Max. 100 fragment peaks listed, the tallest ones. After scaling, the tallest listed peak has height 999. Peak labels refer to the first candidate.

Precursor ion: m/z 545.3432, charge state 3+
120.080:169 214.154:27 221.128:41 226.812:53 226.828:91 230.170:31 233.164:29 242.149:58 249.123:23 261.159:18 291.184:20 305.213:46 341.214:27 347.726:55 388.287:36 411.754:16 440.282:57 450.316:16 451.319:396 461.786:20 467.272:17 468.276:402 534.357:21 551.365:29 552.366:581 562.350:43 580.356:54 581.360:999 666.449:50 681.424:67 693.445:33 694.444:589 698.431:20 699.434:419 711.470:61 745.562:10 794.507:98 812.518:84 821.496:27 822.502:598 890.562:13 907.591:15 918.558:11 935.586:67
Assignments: y1 451.32; y2 552.37; y3 699.43; y4 812.52; b1 468.28; b2 581.36; b3 694.44; b4 822.50; b5 935.59; y2-H2O 534.36; y3-H2O 681.42; y3-H2O 2+ 341.21; y4-H2O 794.51; y5-H2O 2+ 461.79; b5-NH3 918.56; a1 440.28; a3 666.45; a5 907.59; int(LQ-CO) 214.15; int(FT-CO) 221.13; int(IF-CO) 233.16; int(LQ) 242.15; int(FT) 249.12; int(IF) 261.16; Imm-F 120.08; intact tag 305.21
Suggested sequence: [+304.2071]-YLLQIFTK[+304.2071]
How sure: very strong
Not ruled out: none in contention
Modifications: a TMTpro tag on the N-terminus and a TMTpro tag on K8 | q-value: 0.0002 | Source protein: 4-hydroxyphenylpyruvate dioxygenase (Bd3543, Q6MHJ8) | Position in protein: 303-310 | Neutral mass: 1633.008 Da

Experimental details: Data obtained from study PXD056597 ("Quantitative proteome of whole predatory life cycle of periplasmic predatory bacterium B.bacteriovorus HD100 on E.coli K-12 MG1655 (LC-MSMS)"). The specimen is from Bdellovibrio bacteriovorus HD100. The sample: strain: HD100 and K-12 MG1655; material: cell pellet; genotype: wild type; medium: Ca/HEPES buffer. Cleavage enzyme: trypsin. Tandem mass spectra were obtained on Orbitrap Fusion Lumos.